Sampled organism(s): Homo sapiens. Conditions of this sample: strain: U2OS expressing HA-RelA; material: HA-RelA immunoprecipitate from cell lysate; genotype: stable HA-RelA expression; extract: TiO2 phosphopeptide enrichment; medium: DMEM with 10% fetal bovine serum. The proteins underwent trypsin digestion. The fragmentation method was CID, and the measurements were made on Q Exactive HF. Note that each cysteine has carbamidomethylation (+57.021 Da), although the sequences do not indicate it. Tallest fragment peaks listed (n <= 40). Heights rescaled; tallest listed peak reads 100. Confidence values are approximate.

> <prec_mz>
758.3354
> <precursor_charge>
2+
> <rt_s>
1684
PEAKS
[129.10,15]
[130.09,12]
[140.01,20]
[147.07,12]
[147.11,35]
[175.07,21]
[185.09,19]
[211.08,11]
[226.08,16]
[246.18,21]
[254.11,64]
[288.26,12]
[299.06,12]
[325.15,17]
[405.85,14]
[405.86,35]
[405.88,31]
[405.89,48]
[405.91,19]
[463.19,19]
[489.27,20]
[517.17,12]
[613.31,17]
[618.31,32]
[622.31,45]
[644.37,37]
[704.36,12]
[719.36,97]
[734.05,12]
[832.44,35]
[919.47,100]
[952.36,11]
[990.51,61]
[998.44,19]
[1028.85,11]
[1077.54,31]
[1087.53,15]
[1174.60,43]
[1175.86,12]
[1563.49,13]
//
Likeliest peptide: SSS[+79.9663]PSASLTENEVK (confidence 0.99)
Mods: phosphorylation on S3
Calculated monoisotopic mass: 1514.6501 Da
Precursor error: +4.0 ppm
Protein's organism: Homo sapiens
Peak assignments: y1-18 129.10 | y1-17 130.09 | y1 147.11 | b2 175.07 | PS internal 185.09 | y2 246.18 | y4 489.27 | y5 618.31 | y12-98^2 622.31 | y6 719.36 | y7 832.44 | y8 919.47 | y9 990.51 | y10 1077.54 | y11 1174.60